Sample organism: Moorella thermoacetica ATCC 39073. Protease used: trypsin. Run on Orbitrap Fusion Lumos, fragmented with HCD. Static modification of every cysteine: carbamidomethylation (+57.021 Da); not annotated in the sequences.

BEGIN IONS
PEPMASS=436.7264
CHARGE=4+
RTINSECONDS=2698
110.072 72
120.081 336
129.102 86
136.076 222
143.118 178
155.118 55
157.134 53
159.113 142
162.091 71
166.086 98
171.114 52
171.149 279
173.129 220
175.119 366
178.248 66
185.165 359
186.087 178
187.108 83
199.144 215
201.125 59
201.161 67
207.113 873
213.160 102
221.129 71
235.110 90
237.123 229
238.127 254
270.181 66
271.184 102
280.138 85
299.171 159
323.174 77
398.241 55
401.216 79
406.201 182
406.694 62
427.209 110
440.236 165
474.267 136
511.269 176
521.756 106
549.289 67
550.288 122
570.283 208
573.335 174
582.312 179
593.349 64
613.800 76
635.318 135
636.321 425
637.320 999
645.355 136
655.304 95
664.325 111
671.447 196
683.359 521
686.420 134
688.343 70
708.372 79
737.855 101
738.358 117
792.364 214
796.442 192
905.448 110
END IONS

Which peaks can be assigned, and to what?
y1 175.119
y5 655.304
y6 792.364
y7 905.448
y8^2+ 521.756
y9^2+ 570.283
y10^2+ 613.800
y11^2+ 664.325
y12^2+ 737.855
b3 270.181
a2 129.102
imm. H 110.072
imm. F 120.081
imm. Y 136.076
y12^2+ M+1 738.358

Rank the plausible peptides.
VGLFTSPHLHSYTER
Assignment confidence: 0.99
Probable co-eluting peptide: LVANLITAAGAHR, 3+, precursor 436.26. Ions: b2 213.160, b4 398.241, y4 440.236, y6 582.312, y7 683.359, y8 796.442